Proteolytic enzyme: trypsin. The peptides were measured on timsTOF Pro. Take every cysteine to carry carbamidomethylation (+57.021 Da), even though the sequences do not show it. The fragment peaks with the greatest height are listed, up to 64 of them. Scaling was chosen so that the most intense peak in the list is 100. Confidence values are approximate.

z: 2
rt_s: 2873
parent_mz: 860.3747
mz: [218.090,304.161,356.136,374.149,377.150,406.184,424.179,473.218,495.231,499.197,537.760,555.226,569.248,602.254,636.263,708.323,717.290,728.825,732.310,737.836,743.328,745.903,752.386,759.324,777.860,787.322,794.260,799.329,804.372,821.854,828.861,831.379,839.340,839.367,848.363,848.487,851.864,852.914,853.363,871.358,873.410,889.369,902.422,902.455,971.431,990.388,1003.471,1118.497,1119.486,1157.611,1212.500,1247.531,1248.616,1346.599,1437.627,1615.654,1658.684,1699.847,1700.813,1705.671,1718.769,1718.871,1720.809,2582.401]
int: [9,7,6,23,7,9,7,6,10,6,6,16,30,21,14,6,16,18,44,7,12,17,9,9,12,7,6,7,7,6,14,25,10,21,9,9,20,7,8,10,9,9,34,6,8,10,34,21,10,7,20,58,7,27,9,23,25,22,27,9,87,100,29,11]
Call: NMRAEDTAVYYCAR (confidence 90%)
Molecular formula: C71H110N22O24S2; Share of listed intensity explained: 31%; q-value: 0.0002; Neutral mass: 1718.735 Da; Stretches of unproven order: N1-M2, R3-A4, C12-R14
Assigned peaks: y3 406.184 | y4 569.248 | b6 717.290 | y12-H2O++ 728.825 | y5 732.310 | y12++ 737.836 | y6 831.379 | parent-NH3++ 851.864 | b8-H2O 871.358 | b8 889.369 | y7 902.422 | b9-NH3 971.431 | y8 1003.471 | y9 1118.497 | y10 1247.531